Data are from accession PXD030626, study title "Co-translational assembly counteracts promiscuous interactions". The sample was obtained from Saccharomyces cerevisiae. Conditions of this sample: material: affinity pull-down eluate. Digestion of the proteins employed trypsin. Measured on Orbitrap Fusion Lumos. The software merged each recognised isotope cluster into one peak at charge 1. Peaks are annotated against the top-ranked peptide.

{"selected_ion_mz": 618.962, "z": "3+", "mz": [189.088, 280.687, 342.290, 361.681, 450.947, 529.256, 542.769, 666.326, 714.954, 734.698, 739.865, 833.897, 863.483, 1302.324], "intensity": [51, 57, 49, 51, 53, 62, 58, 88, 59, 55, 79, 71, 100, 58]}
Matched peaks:
  863.48 y7
  666.33 y11(2+)
  739.87 y12(2+) +F
  833.90 y14(2+) +ST
  189.09 b2 +ST
Assignment: STSTFSDHEPQHTKPR (90%)
Molecular formula: C78H119N25O28
Theoretical neutral mass: 1853.8656 Da
Matched intensity: 44%
Protein: Transcriptional regulatory protein TOD6 (TOD6, P34219)
Position in protein: 201-216
Order not fixed by the main ion series: S1-T2, S3-T4, S6-E9, P10-R16